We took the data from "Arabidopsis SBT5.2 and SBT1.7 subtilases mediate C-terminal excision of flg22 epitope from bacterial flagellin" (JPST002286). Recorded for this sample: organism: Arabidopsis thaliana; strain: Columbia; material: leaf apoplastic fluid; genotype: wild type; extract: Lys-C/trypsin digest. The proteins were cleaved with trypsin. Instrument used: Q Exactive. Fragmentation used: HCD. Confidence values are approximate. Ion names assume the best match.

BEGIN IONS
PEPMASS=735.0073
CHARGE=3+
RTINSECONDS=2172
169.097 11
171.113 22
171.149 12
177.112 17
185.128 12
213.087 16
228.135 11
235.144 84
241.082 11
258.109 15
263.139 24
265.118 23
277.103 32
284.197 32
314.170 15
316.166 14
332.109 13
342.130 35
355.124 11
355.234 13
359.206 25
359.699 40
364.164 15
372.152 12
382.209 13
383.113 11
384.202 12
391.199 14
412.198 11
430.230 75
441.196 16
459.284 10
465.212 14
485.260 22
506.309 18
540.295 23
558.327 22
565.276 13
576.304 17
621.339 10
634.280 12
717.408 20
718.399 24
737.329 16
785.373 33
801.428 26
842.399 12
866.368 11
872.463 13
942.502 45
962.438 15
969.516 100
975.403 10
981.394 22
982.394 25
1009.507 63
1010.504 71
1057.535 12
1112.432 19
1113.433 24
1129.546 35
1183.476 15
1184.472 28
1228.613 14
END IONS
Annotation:
y4 430.230
y5 558.327
y7 801.428
y8 872.463
y9 969.516
y9^2+ 485.260
y10 1129.546
y10^2+ 565.276
y11 1228.613
y14^2+ 785.373
y15^2+ 842.399
b2 263.139
b3 391.199
b5 634.280
b8 975.403
y17-17^2+ 962.438
a2 235.144
internal PDE 342.130
internal QEN 372.152
internal PAGW 412.198
internal PDEV 441.196
internal PAGWK 540.295
Best match: YVQENPDEVC(+57.02)PAGWKPGEK (confident)
Elemental formula: C97H143N25O32S
Calculated monoisotopic mass: 2202.0052 Da
Precursor error: -2.3 ppm
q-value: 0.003
Observed mass: 2202.000 Da
Peptide ends: one end was not made by the enzyme
Order taken from the database: Y1-V2, P6-E8, G13-W14, P16-K19